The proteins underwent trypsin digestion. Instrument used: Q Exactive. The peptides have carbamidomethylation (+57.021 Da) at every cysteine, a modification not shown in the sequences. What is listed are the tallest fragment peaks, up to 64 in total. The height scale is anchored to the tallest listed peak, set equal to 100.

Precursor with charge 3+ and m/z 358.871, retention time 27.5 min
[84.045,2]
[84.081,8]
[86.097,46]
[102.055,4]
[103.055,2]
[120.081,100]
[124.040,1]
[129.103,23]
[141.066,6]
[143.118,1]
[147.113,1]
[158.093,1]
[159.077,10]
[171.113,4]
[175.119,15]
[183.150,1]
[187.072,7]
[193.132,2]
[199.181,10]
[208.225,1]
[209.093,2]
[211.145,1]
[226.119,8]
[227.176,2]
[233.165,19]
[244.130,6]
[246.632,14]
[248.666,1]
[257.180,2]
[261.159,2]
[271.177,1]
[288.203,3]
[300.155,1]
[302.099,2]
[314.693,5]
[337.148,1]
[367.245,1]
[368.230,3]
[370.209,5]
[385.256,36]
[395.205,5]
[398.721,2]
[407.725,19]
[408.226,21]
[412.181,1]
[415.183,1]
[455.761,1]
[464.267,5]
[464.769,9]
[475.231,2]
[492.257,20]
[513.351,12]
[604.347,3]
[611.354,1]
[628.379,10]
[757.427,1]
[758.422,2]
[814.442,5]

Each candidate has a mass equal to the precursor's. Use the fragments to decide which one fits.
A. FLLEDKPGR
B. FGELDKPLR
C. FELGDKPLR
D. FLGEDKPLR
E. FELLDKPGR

FLGEDKPLR, candidate D. For the b and y ions, the match counts are 5 for A, 9 for B, 9 for C, 13 for D and 2 for E.

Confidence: 99%
Matched peaks: 84.045 E-H2O immonium; 84.081 K-NH3 immonium; 86.097 L/I immonium; 102.055 E immonium; 120.081 F immonium; 143.118 int LG-CO; 158.093 y1-NH3; 159.077 int GE-CO; 171.113 int LG; 175.119 y1; 183.150 int PL-CO; 187.072 int GE; 193.132 y3++; 211.145 int PL; 233.165 a2; 244.130 int DK; 248.666 y4-NH3++; 257.180 y4++; 261.159 b2; 271.177 y2-NH3; 288.203 y2; 300.155 int LGE; 302.099 int GED; 314.693 y5++; 367.245 y3-H2O; 368.230 y3-NH3; 370.209 y6-H2O++; 385.256 y3; 398.721 y7-H2O++; 407.725 y7++; 415.183 int LGED; 464.267 y8++; 513.351 y4; 611.354 y5-NH3; 628.379 y5; 757.427 y6; 814.442 y7